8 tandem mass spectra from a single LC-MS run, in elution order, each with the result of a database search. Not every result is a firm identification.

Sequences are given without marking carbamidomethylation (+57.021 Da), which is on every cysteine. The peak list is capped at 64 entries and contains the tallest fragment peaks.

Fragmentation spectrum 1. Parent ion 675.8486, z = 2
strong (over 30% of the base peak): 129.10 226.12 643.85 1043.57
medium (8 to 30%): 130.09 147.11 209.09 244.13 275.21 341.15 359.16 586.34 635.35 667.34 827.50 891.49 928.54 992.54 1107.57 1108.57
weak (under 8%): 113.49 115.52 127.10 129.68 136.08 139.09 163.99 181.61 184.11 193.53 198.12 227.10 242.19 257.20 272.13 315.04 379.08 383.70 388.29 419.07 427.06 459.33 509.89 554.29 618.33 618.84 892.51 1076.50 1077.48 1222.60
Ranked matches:
1. DKDTGEM[Oxidation]VALKK [99%]
Chemical formula: C56H99N15O21S | Matched intensity: 76% | Neutral mass: 1349.683 Da
Peak labels:
y1-H2O: 129.10
y1-NH3: 130.09
y1: 147.11
b2-H2O: 226.12
b2-NH3: 227.10
int. LK: 242.19
b2: 244.13
y2-H2O: 257.20
y2: 275.21
b3-H2O: 341.15
b3: 359.16
y3: 388.29
y4: 459.33
y10++: 554.29
precursor-CH4SO++: 643.85
y8-CH4SO: 827.50
y8: 891.49
y9-CH4SO: 928.54
y9: 992.54
y10-CH4SO: 1043.57
b10: 1076.50
y10: 1107.57
y10 M+1: 1108.57

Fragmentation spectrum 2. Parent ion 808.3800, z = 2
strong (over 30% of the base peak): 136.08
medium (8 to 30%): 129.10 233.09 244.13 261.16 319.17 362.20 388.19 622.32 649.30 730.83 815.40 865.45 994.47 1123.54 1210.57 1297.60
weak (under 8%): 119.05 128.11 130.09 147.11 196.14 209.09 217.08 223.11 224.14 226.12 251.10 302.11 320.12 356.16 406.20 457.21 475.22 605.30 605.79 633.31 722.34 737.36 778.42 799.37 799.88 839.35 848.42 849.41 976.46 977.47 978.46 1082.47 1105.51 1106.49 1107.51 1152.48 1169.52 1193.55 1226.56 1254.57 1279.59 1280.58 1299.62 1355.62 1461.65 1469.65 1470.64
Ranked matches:
1. [Acetyl]-LYSSEESRPYTNK [99%]
Chemical formula: C70H106N18O26 | Matched intensity: 74% | Neutral mass: 1614.745 Da
Peak labels:
a1: 128.11
y1-H2O: 129.10
y1-NH3: 130.09
immonium Y: 136.08
y1: 147.11
int. SE: 217.08
int. YS-CO: 223.11
int. YS-H2O: 233.09
y2-NH3: 244.13
int. YS: 251.10
y2: 261.16
b2: 319.17
y3: 362.20
b3-H2O: 388.19
b3: 406.20
b4-H2O: 475.22
y10++: 605.79
y5: 622.32
y11++: 649.30
y12++: 730.83
y6: 778.42
precursor-H2O++: 799.37
precursor-H2O++ M+1: 799.88
y7-NH3: 848.42
y7: 865.45
y8-NH3: 977.47
y9: 1123.54
y10-NH3: 1193.55
y10: 1210.57
a10: 1226.56
b10: 1254.57
y11-H2O: 1279.59
y11-NH3: 1280.58
y11: 1297.60
b11: 1355.62
b12: 1469.65

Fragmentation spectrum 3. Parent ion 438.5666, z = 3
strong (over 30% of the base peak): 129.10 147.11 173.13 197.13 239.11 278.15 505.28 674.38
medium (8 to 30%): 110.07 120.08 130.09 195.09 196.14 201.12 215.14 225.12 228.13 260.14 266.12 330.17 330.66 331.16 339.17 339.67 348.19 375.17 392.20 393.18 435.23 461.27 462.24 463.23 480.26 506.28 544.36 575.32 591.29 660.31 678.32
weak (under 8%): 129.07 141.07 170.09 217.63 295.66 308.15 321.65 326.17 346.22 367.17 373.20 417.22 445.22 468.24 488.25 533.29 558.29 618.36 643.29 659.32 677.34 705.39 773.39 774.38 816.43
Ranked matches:
1. QLTHQ[Deamidated]SIINMK [80%]
2. QLTHQSIINMK as its M+1 isotope [15%]
3. Q[Deamidated]LTHQSIINMK [5%]
Neutral mass: 1312.678 Da
Peak labels, taking the likeliest candidate:
immonium H: 110.07
y1-H2O: 129.10
y1-NH3: 130.09
y1: 147.11
b2-NH3: 225.12
y2-H2O: 260.14
y2: 278.15
b3-NH3: 326.17
y3-NH3: 375.17
y3: 392.20
b4-H2O: 462.24
b4-NH3: 463.23
b4: 480.26
y4-NH3: 488.25
y4: 505.28
b5-H2O: 591.29
y5: 618.36
b6-H2O: 678.32
y6: 705.39
y7-H2O: 816.43

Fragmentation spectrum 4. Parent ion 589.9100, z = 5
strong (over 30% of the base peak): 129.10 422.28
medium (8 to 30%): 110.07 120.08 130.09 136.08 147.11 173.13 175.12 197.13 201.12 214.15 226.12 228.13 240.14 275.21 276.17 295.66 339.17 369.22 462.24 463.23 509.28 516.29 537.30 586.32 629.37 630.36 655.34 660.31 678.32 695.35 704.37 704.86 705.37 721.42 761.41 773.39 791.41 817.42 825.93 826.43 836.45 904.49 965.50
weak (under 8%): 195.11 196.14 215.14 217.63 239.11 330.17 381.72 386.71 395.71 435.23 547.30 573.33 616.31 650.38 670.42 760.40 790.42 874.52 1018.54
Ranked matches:
1. QLTHQSIIN[Deamidated]MKEIVTDKEDALDFKK [85%]
2. QLTHQSIINMKEIVTDKEDALDFKK as its M+1 isotope [10%]
The 1 Da shift has two readings: isotope or deamidation.
Chemical formula: C129H213N33O43S | Matched intensity: 68% | Neutral mass: 2944.514 Da
Peak labels, taking the likeliest candidate:
immonium H: 110.07
immonium F: 120.08
y1-H2O: 129.10
y1-NH3: 130.09
y1: 147.11
int. SI-CO: 173.13
int. LT-H2O: 197.13
int. SI: 201.12
a2: 214.15
int. LT: 215.14
int. TH: 239.11
y2: 275.21
int. FK: 276.17
b5-H2O++: 295.66
b6-H2O++: 339.17
b7-H2O++: 395.71
y3: 422.28
b4-H2O: 462.24
b4-NH3: 463.23
y4: 537.30
y9++: 547.30
y5: 650.38
y11++: 655.34
b6-NH3: 678.32
b6: 695.35
y12++: 704.86
y12++ M+1: 705.37
y6: 721.42
b13-H2O++: 760.40
y13++: 761.41
b7-H2O: 790.42
b7-NH3: 791.41
y14-NH3++: 817.42
y14++: 825.93
y14++ M+1: 826.43
y7: 836.45
b8-NH3: 904.49
y8: 965.50
b9-H2O: 1018.54

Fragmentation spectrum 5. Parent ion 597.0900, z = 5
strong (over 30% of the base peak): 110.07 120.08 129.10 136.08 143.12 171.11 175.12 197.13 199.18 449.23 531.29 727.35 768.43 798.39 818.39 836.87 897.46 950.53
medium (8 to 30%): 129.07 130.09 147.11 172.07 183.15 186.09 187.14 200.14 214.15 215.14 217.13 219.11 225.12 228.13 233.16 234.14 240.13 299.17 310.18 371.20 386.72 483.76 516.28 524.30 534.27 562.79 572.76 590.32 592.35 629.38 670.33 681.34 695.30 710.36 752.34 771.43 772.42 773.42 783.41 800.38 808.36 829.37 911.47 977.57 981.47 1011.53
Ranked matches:
1. VAAAHGYLNLGQ[Deamidated]IGNLEDYYHFYHSK [55%]
2. VAAAHGYLNLGQIGNLEDYYHFYHSK as its M+1 isotope [40%]
Neutral mass: 2980.414 Da
Peak labels, taking the likeliest candidate:
immonium H: 110.07
immonium F: 120.08
y1-H2O: 129.10
y1-NH3: 130.09
immonium Y: 136.08
a2: 143.12
y1: 147.11
b2: 171.11
int. GN: 172.07
int. LN-CO: 200.14
a3: 214.15
int. LN: 228.13
y2: 234.14
y3: 371.20
b9++: 449.23
y4: 534.27
y8++: 572.76
b7: 670.33
y5: 681.34
b8: 783.41
y6-H2O: 800.38
y12++: 808.36
y6: 818.39
y13++: 836.87
b9: 897.46

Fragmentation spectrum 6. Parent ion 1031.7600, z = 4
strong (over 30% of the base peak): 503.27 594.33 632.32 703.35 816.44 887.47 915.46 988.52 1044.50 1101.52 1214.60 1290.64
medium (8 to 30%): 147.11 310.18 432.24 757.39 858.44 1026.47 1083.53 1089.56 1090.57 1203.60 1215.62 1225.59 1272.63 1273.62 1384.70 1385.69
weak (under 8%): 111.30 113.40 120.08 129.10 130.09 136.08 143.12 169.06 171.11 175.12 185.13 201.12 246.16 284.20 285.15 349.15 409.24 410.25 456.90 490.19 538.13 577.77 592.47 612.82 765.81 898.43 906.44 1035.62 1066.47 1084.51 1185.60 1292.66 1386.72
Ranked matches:
1. YGERRQTESDWGKRCVDKFDIIGIIGEGTYGQVYK [90%]
Chemical formula: C182H279N51O57S | Matched intensity: 37% | Neutral mass: 4123.011 Da
Peak labels:
immonium F: 120.08
y1-H2O: 129.10
y1-NH3: 130.09
immonium Y: 136.08
y1: 147.11
int. IIG: 284.20
int. GQV: 285.15
y2: 310.18
int. YGQ: 349.15
y3: 409.24
y5: 594.33
y6: 757.39
y7: 858.44
y8-NH3: 898.43
y8: 915.46
y9: 1044.50
y10: 1101.52
y11: 1214.60
y13: 1384.70

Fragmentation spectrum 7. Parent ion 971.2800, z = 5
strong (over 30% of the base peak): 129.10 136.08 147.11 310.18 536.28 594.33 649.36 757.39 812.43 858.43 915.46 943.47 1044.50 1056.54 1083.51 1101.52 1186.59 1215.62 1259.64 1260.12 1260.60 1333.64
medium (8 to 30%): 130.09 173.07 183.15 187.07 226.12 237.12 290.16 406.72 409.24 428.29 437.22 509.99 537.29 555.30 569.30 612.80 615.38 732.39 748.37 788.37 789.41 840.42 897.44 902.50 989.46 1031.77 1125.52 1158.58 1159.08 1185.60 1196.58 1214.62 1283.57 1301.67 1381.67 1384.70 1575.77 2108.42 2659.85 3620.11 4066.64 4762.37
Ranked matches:
1. [Acetyl]-ICCPRYGERRQTESDWGKRCVDKFDIIGIIGEGTYGQVYK [90%]
Chemical formula: C211H327N61O65S3 | Matched intensity: 40% | Neutral mass: 4851.364 Da
Peak labels:
y1-H2O: 129.10
y1-NH3: 130.09
immonium Y: 136.08
y1: 147.11
y2: 310.18
y3: 409.24
y4: 537.29
y5: 594.33
y6: 757.39
y7-H2O: 840.42
y7: 858.43
y8-H2O: 897.44
y8: 915.46
y9: 1044.50
y10-H2O: 1083.51
y10: 1101.52
y11-H2O: 1196.58
y11: 1214.62
y13: 1384.70

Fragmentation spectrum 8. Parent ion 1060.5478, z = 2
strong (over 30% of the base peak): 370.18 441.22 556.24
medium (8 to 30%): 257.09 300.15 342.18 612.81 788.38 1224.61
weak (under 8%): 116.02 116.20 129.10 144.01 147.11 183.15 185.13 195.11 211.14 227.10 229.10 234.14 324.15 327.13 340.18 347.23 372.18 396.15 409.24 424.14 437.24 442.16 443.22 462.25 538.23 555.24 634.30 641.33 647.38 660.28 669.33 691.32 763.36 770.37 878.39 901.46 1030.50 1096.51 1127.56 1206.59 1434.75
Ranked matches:
1. CLLADLPLPPELPGGDDLSK [99%]
Chemical formula: C94H154N22O31S | Matched intensity: 32% | Neutral mass: 2119.081 Da
Peak labels:
y1-H2O: 129.10
y1: 147.11
y2: 234.14
int. LAD: 300.15
int. PPE: 324.15
int. PGGD: 327.13
int. PEL: 340.18
y3: 347.23
int. LPPE: 437.24
int. PGGDD: 442.16
y4: 462.25
int. PGGDDL: 555.24
y12++: 612.81
y6: 634.30
int. PLPPEL: 647.38
y7: 691.32
y8-H2O: 770.37
y8: 788.38
y9: 901.46
y10: 1030.50
y11: 1127.56
y12-H2O: 1206.59
y12: 1224.61
y14: 1434.75

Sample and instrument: Sample source (organism): Homo sapiens. Protein cleavage by trypsin. How were the ions fragmented? By HCD.